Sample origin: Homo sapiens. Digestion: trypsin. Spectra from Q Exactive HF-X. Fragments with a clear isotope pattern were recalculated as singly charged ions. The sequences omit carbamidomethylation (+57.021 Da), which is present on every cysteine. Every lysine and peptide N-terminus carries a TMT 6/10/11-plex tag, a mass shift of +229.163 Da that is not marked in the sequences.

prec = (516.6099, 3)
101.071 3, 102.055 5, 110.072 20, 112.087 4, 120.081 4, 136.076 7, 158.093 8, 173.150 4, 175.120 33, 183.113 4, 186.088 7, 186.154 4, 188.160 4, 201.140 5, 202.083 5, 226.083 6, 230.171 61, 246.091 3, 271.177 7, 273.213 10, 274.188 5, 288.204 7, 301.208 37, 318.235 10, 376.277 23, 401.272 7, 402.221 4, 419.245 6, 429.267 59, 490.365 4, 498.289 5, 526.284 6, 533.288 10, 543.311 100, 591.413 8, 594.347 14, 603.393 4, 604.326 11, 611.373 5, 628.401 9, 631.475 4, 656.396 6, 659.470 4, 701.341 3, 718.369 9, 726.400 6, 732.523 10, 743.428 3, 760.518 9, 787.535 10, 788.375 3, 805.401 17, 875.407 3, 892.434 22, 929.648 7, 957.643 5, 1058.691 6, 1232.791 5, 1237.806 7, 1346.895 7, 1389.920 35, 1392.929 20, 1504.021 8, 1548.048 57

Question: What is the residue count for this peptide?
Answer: The peptide is 12 residues long.

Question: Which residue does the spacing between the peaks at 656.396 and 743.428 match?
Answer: Peak-to-peak difference 87.032; matches serine (S), residue mass 87.032.

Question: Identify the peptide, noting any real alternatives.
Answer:
1) AQNISSNANMLR (prob. 0.99)

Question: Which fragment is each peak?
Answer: y1 at 175.120, y2 at 288.204, y3 at 419.245, y4 at 533.288, y5 at 604.326, y6 at 718.369, y7 at 805.401, y8 at 892.434, b1 at 301.208, b2 at 429.267, b3 at 543.311, b4 at 656.396, b5 at 743.428, y1-NH3 at 158.093, y2-NH3 at 271.177, y3-NH3 at 402.221, y6-NH3 at 701.341, y7-NH3 at 788.375, y8-NH3 at 875.407, b3-NH3 at 526.284, b5-NH3 at 726.400, a1 at 273.213, a2 at 401.272, a4 at 628.401, NA internal at 186.088, SN internal at 202.083, NM internal at 246.091, imm Q at 101.071, imm R-NH3 at 112.087, tag ion at 230.171

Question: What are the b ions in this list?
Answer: b1, b2, b3, b4 and b5.

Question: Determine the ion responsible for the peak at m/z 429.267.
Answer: m/z 429.267 is identified as b2, representing the first 2 residues (AQ), charge 1+.

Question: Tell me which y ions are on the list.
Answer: y1, y2, y3, y4, y5, y6, y7 and y8.